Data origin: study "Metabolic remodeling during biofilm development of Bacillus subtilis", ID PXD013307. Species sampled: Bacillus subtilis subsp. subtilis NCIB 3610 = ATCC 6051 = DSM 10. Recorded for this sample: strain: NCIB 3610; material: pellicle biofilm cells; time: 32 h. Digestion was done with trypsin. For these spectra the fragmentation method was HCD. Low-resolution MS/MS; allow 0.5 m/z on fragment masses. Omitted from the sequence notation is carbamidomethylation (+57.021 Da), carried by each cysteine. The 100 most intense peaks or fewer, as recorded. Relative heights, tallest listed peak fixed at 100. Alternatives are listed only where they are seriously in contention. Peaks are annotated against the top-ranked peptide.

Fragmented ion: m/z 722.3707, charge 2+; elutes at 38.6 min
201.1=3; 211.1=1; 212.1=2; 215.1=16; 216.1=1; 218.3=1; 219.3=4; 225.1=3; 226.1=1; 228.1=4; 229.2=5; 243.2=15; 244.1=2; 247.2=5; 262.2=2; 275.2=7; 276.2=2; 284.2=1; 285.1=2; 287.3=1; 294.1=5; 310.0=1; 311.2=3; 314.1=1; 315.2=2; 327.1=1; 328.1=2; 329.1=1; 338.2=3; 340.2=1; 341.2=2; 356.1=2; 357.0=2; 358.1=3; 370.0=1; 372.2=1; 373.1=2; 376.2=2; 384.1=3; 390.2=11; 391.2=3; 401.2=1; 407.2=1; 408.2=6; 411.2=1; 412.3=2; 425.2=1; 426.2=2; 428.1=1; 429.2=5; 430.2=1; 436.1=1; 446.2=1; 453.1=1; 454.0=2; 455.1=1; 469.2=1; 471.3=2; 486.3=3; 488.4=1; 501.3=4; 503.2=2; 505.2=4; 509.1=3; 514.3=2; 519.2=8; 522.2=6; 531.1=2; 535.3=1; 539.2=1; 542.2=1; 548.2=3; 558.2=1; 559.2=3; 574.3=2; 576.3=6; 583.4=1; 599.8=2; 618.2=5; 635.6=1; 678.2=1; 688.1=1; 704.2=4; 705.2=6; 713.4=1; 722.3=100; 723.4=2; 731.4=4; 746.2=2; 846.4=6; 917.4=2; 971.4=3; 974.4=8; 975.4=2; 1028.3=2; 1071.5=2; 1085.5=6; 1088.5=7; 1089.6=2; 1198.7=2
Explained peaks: y2 +AK (218.3) | y3 +G (275.2) | y4 +N(deam) (390.2) | y5 +E (519.2) | y6 +V (618.2) | y7 +L (731.4) | y8 +D (846.4) | y9 +A (917.4) | y10 +G (974.4) | y11 +N (1088.5) | b2 +EL (243.2) | b3 +L (356.1) | y2-NH3 (201.1) | y4-H2O (372.2) | y4-NH3 (373.1) | y5-H2O (501.3) | y11-NH3 (1071.5) | b2-H2O (225.1) | b3-H2O (338.2) | b4-NH3 (453.1) | a2 (215.1) | a3 (328.1) | y4 M+1 (391.2) | y10 M+1 (975.4) | y11 M+1 (1089.6)
Hits:
1) ELLNGADLVEN(deam)GAK - very likely
Calculated mass: 1442.7253 Da
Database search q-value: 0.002
From protein: Protein translocase subunit SecDF (secDF, O32047)
Location: 122-135
Organism: Bacillus subtilis
Precursor neutral mass: 1442.727 Da